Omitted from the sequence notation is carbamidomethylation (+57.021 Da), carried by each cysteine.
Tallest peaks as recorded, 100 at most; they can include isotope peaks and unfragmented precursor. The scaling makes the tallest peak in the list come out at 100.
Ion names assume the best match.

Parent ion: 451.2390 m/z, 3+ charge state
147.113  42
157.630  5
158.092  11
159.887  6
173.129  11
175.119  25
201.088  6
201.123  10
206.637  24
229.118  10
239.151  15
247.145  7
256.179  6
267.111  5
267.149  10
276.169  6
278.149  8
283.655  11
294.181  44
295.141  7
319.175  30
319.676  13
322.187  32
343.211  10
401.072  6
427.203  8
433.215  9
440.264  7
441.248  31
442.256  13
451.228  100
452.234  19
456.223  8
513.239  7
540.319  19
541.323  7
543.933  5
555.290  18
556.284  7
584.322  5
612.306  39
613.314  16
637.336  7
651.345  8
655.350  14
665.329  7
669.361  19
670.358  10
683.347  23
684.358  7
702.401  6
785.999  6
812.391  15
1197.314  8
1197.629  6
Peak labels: y1 (147.113), int(AE) (201.088), int(EV-CO) (201.123), int(EV) (229.118), b2-NH3 (239.151), int(VF) (247.145), b2 (256.179), y2-H2O (276.169), b5²⁺ (278.149), y2 (294.181), b3 (343.211), b4 (440.264), y3 (441.248), y3 iso1 (442.256), int(RSPD) (456.223), y4 (540.319), y4 iso1 (541.323), b5 (555.290), b6 (612.306), b6 iso1 (613.314), y5-H2O (651.345), a7 (655.350), b7-H2O (665.329), y5 (669.361), b7 (683.347), b8 (812.391)
Plausible peptides:
#1 VRSPDGAEVFFK	99%
PTMs: none | Intensity explained: 50% | Cleavages seen: 10 of 11

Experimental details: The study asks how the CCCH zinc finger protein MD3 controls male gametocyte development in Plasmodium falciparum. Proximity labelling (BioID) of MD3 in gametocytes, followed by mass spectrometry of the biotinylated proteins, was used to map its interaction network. Sample details: organism: Plasmodium falciparum. Digestion enzyme: trypsin. Fragmentation by HCD.